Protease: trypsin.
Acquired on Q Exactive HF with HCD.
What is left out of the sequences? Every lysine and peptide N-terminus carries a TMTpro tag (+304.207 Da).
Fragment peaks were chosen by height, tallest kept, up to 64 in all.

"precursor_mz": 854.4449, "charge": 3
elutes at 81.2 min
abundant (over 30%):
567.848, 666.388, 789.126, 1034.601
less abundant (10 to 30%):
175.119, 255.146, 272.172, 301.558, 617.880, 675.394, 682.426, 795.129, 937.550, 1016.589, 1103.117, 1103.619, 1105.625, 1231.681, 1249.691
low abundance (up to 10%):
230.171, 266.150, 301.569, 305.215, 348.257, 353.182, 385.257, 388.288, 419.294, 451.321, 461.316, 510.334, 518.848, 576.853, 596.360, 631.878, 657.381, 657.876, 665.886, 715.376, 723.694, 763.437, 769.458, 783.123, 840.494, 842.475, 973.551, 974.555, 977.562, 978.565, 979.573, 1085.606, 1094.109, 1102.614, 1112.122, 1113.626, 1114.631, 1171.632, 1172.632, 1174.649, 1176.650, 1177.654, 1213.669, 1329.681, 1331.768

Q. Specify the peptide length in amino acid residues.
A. Number of residues: 18.

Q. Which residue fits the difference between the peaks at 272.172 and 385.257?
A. The step is 113.085; leucine or isoleucine (L/I) has residue mass 113.084 and matches it.

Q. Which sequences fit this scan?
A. RKGS[Phospho]DGAS[Phospho]PPASPSIIPR
Confidence: 0.99

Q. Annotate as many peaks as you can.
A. y1 175.12, y2-NH3 255.15, internal-PPA 266.15, y2 272.17, tag ion 305.22, internal-PPAS 353.18, y3 385.26, b1 461.32, b4-H3PO4^2+ 510.33, b5-H3PO4^2+ 567.85, b6-H3PO4^2+ 596.36, b7-H3PO4^2+ 631.88, y6 682.43, b8-H3PO4^2+ 715.38, y7 769.46, y8 840.49, y9 937.55, y10-H2O 1016.59, y10 1034.60, y11-H3PO4 1103.62, y13-H3PO4 1231.68